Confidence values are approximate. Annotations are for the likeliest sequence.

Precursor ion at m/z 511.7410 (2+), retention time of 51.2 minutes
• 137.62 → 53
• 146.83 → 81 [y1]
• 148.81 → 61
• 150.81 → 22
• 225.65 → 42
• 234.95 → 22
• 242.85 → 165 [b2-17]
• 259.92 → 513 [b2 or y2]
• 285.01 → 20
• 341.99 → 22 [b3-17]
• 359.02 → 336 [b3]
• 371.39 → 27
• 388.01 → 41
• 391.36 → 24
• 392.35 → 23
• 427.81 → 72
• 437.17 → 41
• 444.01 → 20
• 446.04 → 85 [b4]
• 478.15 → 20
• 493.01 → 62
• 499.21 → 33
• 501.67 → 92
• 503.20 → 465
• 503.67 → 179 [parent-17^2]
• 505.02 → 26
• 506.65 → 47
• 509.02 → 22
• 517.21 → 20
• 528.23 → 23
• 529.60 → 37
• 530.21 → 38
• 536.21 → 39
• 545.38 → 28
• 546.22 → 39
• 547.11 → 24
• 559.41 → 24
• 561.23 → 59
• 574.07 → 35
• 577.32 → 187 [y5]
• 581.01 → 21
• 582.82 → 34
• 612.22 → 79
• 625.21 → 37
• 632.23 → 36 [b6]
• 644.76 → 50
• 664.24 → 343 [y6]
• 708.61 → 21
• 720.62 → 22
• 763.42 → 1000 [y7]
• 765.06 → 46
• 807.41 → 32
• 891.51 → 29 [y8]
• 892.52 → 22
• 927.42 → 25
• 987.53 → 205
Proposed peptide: MQVSGEMLK
ID confidence: 99%
Elemental formula: C42H75N11O14S2
Bonds covered: 6 of 8
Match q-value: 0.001
Protein match: PadX1: probable membrane anchor for molybdopterin oxidoreductase PadBC (padX1, K0NCJ8)
Location: 233-241
Organism: Desulfobacula toluolica
Neutral mass: 1021.467 Da
Stretches of unproven order: G5-E6, M7-L8

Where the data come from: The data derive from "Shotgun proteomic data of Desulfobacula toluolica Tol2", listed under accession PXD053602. Biological source: Desulfobacula toluolica Tol2. The peptides result from digestion with trypsin. Tandem mass spectra were obtained on Bruker Daltonics amaZon series. Fragment tolerance: 0.5 m/z.